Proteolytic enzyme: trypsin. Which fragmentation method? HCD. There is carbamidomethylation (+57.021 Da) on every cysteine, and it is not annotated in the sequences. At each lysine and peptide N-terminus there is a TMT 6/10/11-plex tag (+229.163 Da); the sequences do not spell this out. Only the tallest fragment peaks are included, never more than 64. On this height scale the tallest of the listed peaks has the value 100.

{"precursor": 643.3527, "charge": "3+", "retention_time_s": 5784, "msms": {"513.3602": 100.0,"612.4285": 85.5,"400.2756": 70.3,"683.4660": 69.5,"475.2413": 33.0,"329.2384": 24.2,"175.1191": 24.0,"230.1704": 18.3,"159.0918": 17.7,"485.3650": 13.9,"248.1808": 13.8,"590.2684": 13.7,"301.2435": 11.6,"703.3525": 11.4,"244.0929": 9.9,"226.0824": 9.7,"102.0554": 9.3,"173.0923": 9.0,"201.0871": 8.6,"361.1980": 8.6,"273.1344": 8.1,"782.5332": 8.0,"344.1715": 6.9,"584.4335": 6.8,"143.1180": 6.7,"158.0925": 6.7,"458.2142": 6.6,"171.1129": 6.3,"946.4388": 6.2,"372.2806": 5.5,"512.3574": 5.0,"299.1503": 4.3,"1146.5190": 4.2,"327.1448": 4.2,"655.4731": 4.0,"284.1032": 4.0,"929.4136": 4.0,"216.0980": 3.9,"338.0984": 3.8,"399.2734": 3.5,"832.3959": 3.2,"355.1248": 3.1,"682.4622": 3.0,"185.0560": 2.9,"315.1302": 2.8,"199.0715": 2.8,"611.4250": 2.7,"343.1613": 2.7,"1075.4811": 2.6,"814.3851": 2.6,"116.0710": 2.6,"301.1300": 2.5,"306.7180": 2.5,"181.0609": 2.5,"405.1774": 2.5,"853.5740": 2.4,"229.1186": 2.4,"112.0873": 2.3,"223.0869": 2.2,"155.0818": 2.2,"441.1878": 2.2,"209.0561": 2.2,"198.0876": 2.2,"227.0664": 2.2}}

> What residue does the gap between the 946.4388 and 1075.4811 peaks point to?
The difference is 129.0423, which corresponds to glutamate (E), residue mass 129.0426.

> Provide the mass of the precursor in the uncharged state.
It is 1927.036 Da, since (m/z − 1.00728) × 3 gives that value.

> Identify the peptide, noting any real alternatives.
VAIVAVAENELDNWR
Assignment confidence: confident
Next best: none

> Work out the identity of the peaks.
513.36: b3 | 612.43: b4 | 400.28: b2 | 683.47: b5 | 475.24: y3 | 329.24: b1 | 175.12: y1 | 230.17: whole tag | 159.09: immonium W | 485.37: a3 | 590.27: y4 | 301.24: a1 | 703.35: y5 | 244.09: internal-EN | 226.08: internal-EN-H2O | 102.06: immonium E | 173.09: internal-AE-CO | 201.09: internal-AE | 361.20: y2 | 273.13: internal-NW-CO | 782.53: b6 | 344.17: y2-NH3 | 584.43: a4 | 143.12: internal-VA-CO | 158.09: y1-NH3 | 458.21: y3-NH3 | 171.11: internal-VA | 946.44: y7 | 372.28: a2 | 1146.52: y9 | 655.47: a5 | 929.41: y7-NH3 | 216.10: internal-EN-CO | 832.40: y6 | 315.13: internal-AEN | 343.16: internal-LDN | 1075.48: y8 | 814.39: y6-H2O | 301.13: internal-NW | 853.57: b7 | 229.12: internal-LD | 112.09: immonium R-NH3

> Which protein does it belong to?
Pseudouridylate synthase 7 homolog (Pus7, Q9VSK9), residues 99 to 113.